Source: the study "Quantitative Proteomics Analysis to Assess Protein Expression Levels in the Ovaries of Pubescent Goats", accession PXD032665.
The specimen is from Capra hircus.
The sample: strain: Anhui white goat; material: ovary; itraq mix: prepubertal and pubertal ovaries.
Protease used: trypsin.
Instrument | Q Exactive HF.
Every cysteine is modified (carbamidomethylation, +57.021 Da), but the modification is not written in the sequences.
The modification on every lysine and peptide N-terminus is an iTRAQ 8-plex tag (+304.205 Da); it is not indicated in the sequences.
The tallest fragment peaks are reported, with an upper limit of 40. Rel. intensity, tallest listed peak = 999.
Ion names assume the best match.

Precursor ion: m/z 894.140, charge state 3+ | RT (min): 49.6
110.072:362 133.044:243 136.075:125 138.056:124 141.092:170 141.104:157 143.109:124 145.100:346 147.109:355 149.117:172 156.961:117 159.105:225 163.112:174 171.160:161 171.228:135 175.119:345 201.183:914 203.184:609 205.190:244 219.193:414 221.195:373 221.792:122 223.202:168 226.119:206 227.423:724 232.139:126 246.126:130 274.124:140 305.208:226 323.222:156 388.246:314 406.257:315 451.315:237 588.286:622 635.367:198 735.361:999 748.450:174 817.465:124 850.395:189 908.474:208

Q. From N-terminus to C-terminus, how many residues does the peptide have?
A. 18 amino acid residues.

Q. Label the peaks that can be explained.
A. imm(C(cam)) (133.044), y1+ (175.119), y2+ (232.139), y4++ (246.126), b1+ (406.257), y5+ (588.286), b4+ (635.367), y6+ (735.361), b5+ (748.450), y7+ (850.395), b6+ (908.474)

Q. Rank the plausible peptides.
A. TAGTICLETFKDFPQMGR, confident

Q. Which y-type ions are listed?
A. y1, y2, y4, y5, y6 and y7.

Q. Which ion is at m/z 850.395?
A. m/z: 850.395 | Ion: y7+ | Description: the last 7 residues (DFPQMGR), charge 1+

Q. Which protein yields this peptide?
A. G1 to S phase transition 1 (GSPT1, A0A452DZN0), residues 598 to 615; it is shared, with other genes numbering 5.